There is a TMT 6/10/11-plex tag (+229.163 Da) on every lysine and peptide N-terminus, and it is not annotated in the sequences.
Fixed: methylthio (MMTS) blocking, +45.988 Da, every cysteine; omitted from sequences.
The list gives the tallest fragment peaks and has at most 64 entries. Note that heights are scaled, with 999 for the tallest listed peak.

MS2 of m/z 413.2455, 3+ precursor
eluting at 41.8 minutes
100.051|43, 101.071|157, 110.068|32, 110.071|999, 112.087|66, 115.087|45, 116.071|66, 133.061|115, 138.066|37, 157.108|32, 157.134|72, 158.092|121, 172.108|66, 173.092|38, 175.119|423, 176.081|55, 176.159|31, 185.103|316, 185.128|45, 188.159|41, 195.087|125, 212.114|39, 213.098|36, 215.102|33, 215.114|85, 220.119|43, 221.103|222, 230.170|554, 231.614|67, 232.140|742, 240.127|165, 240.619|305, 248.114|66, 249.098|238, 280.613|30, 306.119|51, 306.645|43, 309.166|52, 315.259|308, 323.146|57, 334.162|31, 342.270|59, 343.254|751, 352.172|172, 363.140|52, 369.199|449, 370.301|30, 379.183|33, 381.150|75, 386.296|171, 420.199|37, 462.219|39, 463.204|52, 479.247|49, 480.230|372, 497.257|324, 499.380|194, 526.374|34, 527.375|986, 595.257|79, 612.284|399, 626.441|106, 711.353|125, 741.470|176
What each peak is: 175.12 y1 | 232.14 y2 | 369.20 y3 | 185.10 y3++ | 497.26 y4 | 612.28 y5 | 306.65 y5++ | 711.35 y6 | 343.25 b1 | 527.38 b3 | 626.44 b4 | 741.47 b5 | 157.11 y1-H2O | 158.09 y1-NH3 | 215.11 y2-NH3 | 352.17 y3-NH3 | 479.25 y4-H2O | 480.23 y4-NH3 | 240.62 y4-NH3++ | 595.26 y5-NH3 | 315.26 a1 | 386.30 a2 | 499.38 a3 | 157.13 int. AL-CO | 185.13 int. AL | 195.09 int. HG | 215.10 int. VD | 323.15 int. QHG | 381.15 int. DQH | 101.07 immonium Q | 110.07 immonium H | 112.09 immonium R-NH3 | 230.17 cleaved tag
Candidate: IALVDQHGR, almost certain
PTMs: only the fixed ones | Chemical formula: C51[13C]4H93N16[15N]O15 | Calculated mass: 1236.7142 Da | Mass error: +0.4 ppm | Bonds covered: 7 of 8 | Source protein: AMP-dependent synthetase/ligase domain-containing protein (U3KP64) | Position in protein: 99-107 | Observed mass: 1236.715 Da | Residues the ladder does not order: A2-L3

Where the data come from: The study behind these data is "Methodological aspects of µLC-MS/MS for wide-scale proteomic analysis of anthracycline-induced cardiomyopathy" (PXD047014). Sample species: Oryctolagus cuniculus. The digesting enzyme was trypsin. Tandem mass spectra were obtained on Q Exactive by means of HCD fragmentation.